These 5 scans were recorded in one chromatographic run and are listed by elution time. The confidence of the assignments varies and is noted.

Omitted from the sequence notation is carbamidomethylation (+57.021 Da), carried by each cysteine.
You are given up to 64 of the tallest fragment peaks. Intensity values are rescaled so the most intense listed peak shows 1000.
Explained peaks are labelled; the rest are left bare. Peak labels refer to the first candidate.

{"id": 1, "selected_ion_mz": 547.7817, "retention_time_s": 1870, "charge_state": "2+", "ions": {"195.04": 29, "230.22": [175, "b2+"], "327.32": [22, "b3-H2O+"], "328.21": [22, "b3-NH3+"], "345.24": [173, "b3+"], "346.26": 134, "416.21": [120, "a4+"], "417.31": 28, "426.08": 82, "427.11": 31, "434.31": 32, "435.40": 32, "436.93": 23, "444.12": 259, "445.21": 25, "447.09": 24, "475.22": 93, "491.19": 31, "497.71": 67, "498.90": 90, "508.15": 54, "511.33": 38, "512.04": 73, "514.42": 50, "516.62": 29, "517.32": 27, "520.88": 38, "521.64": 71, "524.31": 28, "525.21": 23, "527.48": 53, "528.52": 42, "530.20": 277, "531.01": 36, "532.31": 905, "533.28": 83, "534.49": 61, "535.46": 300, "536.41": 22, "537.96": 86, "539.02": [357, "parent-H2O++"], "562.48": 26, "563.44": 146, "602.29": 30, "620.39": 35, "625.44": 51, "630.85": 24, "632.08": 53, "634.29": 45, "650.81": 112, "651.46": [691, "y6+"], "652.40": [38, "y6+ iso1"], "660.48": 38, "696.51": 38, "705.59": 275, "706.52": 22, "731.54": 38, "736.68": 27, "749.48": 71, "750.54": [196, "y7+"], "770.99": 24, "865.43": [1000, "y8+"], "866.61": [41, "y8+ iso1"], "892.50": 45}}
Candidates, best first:
#1 TQDVLGENGR[Label:13C(6)] [99%]
Bond coverage: 3 of 9

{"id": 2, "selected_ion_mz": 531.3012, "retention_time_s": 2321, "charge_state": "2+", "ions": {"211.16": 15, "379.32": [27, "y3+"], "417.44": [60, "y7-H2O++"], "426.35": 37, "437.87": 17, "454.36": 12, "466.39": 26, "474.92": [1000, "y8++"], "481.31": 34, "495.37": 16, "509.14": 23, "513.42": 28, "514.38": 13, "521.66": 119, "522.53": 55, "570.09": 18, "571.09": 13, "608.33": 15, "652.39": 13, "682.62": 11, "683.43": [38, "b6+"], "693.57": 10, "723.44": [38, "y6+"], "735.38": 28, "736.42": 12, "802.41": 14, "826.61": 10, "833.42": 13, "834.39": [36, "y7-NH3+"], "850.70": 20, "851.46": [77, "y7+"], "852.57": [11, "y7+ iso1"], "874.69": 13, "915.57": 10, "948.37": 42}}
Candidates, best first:
#1 IPQDNDLIK[Label:13C(6)] [99%]
Bond coverage: 4 of 8

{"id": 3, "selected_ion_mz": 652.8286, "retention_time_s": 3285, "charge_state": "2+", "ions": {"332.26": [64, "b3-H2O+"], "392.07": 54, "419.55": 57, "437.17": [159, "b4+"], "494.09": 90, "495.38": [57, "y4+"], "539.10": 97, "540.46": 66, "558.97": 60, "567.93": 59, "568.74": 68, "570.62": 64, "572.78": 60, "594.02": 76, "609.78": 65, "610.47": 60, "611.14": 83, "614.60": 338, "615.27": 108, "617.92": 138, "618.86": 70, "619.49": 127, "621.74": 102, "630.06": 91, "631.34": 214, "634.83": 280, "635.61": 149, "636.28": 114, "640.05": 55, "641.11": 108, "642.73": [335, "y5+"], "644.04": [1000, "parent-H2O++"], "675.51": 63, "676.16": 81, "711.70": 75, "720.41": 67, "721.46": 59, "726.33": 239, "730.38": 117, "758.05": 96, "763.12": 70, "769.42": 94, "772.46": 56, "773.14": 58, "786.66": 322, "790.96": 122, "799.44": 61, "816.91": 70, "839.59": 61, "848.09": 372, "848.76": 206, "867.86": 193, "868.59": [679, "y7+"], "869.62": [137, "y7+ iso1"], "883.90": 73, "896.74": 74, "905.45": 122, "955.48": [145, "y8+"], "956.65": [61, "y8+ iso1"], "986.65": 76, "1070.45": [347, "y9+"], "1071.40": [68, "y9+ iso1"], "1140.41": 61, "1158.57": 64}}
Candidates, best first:
#1 FSDSPEFQTLK[Label:13C(6)] [99%]
Bond coverage: 5 of 10

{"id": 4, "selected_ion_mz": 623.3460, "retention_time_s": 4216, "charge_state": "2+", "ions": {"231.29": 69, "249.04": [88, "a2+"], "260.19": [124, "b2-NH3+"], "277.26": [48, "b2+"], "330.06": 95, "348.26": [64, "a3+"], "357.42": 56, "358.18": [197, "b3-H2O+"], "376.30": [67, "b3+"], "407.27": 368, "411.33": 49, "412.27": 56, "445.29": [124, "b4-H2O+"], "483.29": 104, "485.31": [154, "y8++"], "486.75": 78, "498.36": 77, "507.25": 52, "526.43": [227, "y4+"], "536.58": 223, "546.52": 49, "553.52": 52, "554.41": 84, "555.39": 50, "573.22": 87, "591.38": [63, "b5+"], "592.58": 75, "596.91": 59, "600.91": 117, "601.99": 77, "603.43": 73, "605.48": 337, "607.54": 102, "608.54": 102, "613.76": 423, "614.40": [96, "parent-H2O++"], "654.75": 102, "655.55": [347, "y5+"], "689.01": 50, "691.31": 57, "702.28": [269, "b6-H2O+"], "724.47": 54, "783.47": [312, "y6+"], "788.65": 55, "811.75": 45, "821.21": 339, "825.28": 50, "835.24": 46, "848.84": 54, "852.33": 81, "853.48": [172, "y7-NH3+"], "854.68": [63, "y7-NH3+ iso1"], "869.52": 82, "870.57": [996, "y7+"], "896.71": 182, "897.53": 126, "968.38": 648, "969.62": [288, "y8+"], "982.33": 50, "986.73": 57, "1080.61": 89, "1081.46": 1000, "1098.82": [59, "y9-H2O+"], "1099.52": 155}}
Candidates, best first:
#1 EFVSQELFIK[Label:13C(6)] [99%]
Bond coverage: 5 of 9

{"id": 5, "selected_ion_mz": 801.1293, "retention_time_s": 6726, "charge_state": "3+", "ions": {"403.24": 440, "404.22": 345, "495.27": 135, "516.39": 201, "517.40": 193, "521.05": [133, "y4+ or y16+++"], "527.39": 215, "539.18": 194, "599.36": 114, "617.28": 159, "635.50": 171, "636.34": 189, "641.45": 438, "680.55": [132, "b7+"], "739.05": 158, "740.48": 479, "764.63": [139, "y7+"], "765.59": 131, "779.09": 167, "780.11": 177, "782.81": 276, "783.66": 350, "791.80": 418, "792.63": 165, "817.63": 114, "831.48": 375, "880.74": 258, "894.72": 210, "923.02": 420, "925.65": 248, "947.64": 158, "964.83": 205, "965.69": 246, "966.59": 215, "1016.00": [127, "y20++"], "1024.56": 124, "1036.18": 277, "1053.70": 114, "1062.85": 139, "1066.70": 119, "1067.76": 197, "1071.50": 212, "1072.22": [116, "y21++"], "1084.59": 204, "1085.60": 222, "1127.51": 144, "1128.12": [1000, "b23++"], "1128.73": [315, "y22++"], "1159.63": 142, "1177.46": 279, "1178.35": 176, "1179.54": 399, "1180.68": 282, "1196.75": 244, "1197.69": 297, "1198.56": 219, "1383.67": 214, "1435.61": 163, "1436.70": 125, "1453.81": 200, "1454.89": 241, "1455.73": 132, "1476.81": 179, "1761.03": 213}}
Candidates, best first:
#1 SGIIVLPCGAGKTLVGITAACTIK as its M+1 isotope [30%]

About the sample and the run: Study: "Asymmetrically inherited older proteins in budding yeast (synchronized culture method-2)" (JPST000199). The sample originates from Saccharomyces cerevisiae. Recorded for this sample: run type: fraction series; material: daughter cells; time: one synchronized cell cycle from virgin G1 cells; fraction: 3. Enzyme used for proteolysis: trypsin. The mass spectrometer used for acquisition was LTQ Orbitrap. Fragment masses are of low resolution, good to about 0.5 m/z.